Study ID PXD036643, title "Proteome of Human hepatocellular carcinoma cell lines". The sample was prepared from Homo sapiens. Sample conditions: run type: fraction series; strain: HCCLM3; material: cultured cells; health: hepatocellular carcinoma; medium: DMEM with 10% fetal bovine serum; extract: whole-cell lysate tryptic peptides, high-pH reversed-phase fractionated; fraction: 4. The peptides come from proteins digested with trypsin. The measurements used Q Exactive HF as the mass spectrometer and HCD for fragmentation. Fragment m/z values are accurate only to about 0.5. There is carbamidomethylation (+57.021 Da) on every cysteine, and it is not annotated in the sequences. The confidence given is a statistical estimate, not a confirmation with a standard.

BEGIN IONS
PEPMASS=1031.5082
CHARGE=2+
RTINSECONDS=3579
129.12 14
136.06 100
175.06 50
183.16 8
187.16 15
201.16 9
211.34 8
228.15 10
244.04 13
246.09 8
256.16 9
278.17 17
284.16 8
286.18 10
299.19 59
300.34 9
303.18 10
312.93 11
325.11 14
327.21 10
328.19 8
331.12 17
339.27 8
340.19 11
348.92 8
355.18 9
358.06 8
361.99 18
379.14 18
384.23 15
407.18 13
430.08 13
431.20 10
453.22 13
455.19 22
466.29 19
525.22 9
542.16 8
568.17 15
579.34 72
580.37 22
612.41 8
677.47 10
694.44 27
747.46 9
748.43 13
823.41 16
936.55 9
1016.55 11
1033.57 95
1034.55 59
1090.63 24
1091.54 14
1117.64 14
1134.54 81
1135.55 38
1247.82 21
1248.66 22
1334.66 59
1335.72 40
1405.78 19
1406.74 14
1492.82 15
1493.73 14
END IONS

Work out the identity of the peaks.
175.06,y1
303.18,y2
466.29,y3
579.34,y4
694.44,y5
823.41,y6
936.55,y7
1033.57,y8
1134.54,y9
1247.82,y10
1334.66,y11
1405.78,y12
1492.82,y13
327.21,b2
384.23,b3
286.18,y2-NH3
1016.55,y8-NH3
1117.64,y9-NH3
299.19,a2
542.16,a5
580.37,y4 isotope
1034.55,y8 isotope
1135.55,y9 isotope
1335.72,y11 isotope
1406.74,y12 isotope
1493.73,y13 isotope

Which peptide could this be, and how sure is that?
YYGGESASITPLEDLYKR - high

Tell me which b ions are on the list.
b2 and b3.

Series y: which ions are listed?
y1, y2, y3, y4, y5, y6, y7, y8, y9, y10, y11, y12 and y13.

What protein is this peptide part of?
Rab GDP dissociation inhibitor beta (GDI2, P50395), residues 38 to 55.